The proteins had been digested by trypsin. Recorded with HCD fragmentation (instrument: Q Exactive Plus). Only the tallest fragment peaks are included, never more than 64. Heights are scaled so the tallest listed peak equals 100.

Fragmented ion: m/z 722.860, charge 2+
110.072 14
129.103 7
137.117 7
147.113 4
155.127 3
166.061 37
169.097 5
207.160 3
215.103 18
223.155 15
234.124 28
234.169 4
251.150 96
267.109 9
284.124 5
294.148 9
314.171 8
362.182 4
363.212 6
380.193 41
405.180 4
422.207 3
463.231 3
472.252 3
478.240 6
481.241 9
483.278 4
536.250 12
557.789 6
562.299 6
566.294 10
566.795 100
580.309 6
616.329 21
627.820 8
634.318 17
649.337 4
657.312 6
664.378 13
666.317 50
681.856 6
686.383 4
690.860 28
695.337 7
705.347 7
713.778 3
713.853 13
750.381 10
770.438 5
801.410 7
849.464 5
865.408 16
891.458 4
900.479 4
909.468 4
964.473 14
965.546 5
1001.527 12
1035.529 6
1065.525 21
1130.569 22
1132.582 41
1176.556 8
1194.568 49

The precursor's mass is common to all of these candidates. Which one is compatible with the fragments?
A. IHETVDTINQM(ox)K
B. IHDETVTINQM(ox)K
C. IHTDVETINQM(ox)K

Pick A, IHETVDTINQM(ox)K. b and y ions matched to peaks: 17 for A, 12 for B and 12 for C.

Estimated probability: 0.99
Fragment matches: 147.113 y(1) | 294.148 y(2) | 422.207 y(3) | 536.250 y(4) | 649.337 y(5) | 750.381 y(6) | 865.408 y(7) | 964.473 y(8) | 1065.525 y(9) | 1194.568 y(10) | 666.317 y(11)(2+) | 251.150 b(2) | 380.193 b(3) | 481.241 b(4) | 580.309 b(5) | 695.337 b(6) | 909.468 b(8) | 129.103 y(1)-18 | 405.180 y(3)-17 | 472.252 y(4)-64 | 686.383 y(6)-64 | 801.410 y(7)-64 | 900.479 y(8)-64 | 1001.527 y(9)-64 | 1130.569 y(10)-64 | 1176.556 y(10)-18 | 634.318 y(11)-64(2+) | 657.312 y(11)-18(2+) | 362.182 b(3)-18 | 463.231 b(4)-18 | 562.299 b(5)-18 | 891.458 b(8)-18 | 223.155 a(2) | 690.860 precursor-64(2+) | 713.853 precursor-18(2+) | 215.103 internal VD | 267.109 internal HE | 110.072 immonium H